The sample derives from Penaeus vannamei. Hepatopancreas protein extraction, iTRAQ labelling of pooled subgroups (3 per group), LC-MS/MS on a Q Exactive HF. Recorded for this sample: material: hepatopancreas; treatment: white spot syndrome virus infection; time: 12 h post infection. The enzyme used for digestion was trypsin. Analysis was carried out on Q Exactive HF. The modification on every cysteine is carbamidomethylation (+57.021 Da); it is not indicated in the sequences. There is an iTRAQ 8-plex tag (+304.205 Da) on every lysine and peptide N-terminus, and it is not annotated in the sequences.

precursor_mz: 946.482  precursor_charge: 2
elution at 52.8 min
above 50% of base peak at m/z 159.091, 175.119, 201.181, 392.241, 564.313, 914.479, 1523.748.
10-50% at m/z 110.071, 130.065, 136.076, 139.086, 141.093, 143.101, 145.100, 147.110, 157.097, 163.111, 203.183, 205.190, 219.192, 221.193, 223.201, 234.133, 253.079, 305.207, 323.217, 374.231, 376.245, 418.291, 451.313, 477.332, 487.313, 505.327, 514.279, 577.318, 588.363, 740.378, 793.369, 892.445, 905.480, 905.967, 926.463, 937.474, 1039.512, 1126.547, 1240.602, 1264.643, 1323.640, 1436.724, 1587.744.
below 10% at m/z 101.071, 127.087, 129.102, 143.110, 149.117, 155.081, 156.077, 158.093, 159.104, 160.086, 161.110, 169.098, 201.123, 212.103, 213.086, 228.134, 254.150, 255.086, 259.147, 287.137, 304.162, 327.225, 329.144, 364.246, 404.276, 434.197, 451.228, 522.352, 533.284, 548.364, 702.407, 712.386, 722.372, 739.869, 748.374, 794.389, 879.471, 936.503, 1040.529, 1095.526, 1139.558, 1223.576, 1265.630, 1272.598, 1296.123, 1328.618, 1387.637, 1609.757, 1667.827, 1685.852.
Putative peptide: SIM(ox)NSFVNDIFER 99%
Backbone bonds with an ion: 11 of 12; Precursor neutral mass: 1890.949 Da; Residues the ladder does not order: N8-D9
What each peak is:
- y1-NH3, 158.093
- y1, 175.119
- y2-NH3, 287.137
- y2, 304.162
- VND internal, 329.144
- a1, 364.246
- b1, 392.241
- y3-NH3, 434.197
- y3, 451.228
- a2, 477.332
- b2-H2O, 487.313
- b2, 505.327
- y4, 564.313
- b3-CH4SO, 588.363
- b4-CH4SO, 702.407
- y6, 793.369
- y7, 892.445
- precursor-CH4SO²⁺, 914.479
- b6-CH4SO, 936.503
- precursor-H2O²⁺, 937.474
- y8, 1039.512
- y9, 1126.547
- y10-NH3, 1223.576
- y10, 1240.602
- b9-CH4SO, 1264.643
- y11, 1387.637